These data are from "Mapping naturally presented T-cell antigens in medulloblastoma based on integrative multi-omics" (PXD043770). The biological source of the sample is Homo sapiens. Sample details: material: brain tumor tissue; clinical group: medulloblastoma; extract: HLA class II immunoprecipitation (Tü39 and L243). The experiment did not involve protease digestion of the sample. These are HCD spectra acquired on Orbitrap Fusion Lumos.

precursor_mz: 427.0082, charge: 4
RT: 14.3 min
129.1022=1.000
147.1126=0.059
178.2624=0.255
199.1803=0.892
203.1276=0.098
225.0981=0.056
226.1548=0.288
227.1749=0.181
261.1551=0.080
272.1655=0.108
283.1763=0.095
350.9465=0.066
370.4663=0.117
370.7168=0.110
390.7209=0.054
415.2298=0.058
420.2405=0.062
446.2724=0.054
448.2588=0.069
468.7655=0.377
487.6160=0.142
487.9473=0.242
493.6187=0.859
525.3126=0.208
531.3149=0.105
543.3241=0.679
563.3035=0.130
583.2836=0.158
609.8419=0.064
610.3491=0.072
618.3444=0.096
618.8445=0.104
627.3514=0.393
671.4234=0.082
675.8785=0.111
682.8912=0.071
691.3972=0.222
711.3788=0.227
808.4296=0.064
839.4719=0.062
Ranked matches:
  LLPKKTESHKPGKNK (confidence 99%)
Modifications: none
Theoretical neutral mass: 1704.0046 Da
Error: -0.6 ppm
Intensity explained: 72%
Backbone bonds with an ion: 11 of 14
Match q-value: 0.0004
Source protein: Histone H2A type 2-B (H2AC21, Q8IUE6)
Position in protein: 116-130
Labelled peaks: y1-18 129.1022 | y1 147.1126 | a2 199.1803 | internal-SH 225.0981 | internal-PK 226.1548 | b2 227.1749 | y2 261.1551 | y5^2 272.1655 | internal-KPG 283.1763 | y13^4 370.4663 | y13^4+i 370.7168 | y4 446.2724 | y8^2 448.2588 | y13^3 493.6187 | y14^3 531.3149 | y5 543.3241 | y10^2 563.3035 | y11-18^2 618.3444 | y11-18^2+i 618.8445 | y11^2 627.3514 | y6 671.4234 | y12-17^2 682.8912 | y12^2 691.3972